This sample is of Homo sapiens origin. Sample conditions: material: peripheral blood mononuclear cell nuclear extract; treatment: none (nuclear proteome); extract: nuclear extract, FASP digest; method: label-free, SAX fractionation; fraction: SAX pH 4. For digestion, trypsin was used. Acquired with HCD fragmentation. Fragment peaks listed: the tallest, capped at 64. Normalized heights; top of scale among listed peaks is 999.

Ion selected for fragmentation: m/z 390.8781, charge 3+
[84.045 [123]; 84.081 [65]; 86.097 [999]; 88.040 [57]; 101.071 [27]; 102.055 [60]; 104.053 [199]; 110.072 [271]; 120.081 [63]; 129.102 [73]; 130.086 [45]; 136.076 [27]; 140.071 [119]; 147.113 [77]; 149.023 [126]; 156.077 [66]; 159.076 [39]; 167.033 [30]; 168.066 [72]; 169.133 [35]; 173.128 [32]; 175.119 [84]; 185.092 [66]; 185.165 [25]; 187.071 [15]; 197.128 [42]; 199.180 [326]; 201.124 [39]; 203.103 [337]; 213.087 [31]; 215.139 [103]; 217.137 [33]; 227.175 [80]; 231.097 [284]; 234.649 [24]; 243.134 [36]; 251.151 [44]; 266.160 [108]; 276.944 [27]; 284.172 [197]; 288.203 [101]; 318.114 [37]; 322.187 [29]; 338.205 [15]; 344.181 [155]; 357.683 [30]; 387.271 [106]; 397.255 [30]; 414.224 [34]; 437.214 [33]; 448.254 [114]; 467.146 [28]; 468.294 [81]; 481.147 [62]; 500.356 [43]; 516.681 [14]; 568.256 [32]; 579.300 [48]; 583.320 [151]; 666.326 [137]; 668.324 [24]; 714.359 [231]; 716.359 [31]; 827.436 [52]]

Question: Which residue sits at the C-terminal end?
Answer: Lysine [K].

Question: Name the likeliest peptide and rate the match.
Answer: TELIMDAIHK [99%]

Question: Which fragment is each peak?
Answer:
147.113 → y1
284.172 → y2
397.255 → y3
468.294 → y4
234.649 → y4++
583.320 → y5
714.359 → y6
357.683 → y6++
827.436 → y7
414.224 → y7++
231.097 → b2
344.181 → b3
129.102 → y1-H2O
130.086 → y1-NH3
266.160 → y2-H2O
213.087 → b2-H2O
203.103 → a2
159.076 → int(DA-CO)
187.071 → int(DA)
199.180 → int(LI-CO)
215.139 → int(EL-CO)
227.175 → int(LI)
243.134 → int(EL)
251.151 → int(IH)
318.114 → int(MDA)
322.187 → int(AIH)
437.214 → int(DAIH)
84.045 → imm. E-H2O
84.081 → imm. K-NH3
86.097 → imm. L/I
88.040 → imm. D
102.055 → imm. E
104.053 → imm. M
110.072 → imm. H

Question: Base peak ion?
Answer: Identity of m/z 86.097: imm. L/I - the immonium ion of leucine or isoleucine.